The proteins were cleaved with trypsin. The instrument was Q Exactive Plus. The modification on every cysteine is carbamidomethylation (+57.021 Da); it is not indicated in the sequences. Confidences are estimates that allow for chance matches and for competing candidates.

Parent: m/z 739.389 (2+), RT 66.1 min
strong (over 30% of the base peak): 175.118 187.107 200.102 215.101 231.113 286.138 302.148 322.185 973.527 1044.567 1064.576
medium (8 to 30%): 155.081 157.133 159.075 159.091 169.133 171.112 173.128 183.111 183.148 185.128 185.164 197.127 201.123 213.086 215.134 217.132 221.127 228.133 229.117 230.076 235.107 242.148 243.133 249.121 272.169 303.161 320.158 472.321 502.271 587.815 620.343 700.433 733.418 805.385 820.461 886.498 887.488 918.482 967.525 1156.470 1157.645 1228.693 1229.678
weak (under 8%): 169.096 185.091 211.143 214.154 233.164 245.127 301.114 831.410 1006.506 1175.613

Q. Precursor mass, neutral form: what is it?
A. M = (m/z − 1.00728) × 2 = 1476.763 Da.

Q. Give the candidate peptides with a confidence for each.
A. DVAQPFSLGMTALK
Confidence: 99%

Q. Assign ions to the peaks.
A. a2 = 187.107, b2 = 215.101, b3 = 286.138, y11-H2O++ = 587.815, y6 = 620.343, y7 = 733.418, y8 = 820.461, y9 = 967.525, y10 = 1064.576, y11-NH3 = 1175.613